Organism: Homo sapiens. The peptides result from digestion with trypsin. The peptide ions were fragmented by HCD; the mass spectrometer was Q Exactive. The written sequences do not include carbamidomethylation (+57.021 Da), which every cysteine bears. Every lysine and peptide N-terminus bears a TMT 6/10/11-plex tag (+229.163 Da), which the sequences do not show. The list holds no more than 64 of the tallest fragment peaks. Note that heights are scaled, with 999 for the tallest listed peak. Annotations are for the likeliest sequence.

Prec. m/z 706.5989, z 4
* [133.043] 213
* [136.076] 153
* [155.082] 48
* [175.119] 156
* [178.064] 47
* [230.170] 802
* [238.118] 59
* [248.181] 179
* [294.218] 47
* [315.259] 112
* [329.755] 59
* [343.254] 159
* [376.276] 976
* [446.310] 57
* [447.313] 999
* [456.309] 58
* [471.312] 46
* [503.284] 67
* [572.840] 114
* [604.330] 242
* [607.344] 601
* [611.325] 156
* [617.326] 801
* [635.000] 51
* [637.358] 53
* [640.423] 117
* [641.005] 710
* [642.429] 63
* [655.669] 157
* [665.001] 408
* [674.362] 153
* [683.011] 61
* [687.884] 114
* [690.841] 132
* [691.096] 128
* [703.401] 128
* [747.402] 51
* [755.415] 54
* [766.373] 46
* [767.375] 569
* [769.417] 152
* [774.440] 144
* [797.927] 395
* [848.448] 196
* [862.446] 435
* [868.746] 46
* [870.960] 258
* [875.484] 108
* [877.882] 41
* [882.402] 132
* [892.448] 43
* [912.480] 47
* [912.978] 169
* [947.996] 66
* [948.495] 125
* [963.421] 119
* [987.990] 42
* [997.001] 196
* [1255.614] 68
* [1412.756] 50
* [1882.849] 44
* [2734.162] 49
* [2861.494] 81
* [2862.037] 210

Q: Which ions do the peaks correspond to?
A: 376.276 = y1 +K, 447.313 = y2 +A, 607.344 = y3 +C, 767.375 = y4 +C, 882.402 = y5 +D, 343.254 = b1 +L, 503.284 = b2 +C, 604.330 = b3 +T, 703.401 = b4 +V, 774.440 = b5 +A, 875.484 = b6 +T, 572.840 = b8++ +LR, 637.358 = b9++ +E, 687.884 = b10++ +T, 769.417 = b11++ +Y, 797.927 = b12++ +G, 862.446 = b13++ +E, 315.259 = a1, 133.043 = C(cam) immonium, 136.076 = Y immonium, 230.170 = tag ion

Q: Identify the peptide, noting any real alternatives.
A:
- LCTVATLRETYGEM[Oxidation]ADCCAK [highly likely, 90%]

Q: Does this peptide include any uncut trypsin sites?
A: 1 skipped, after R8.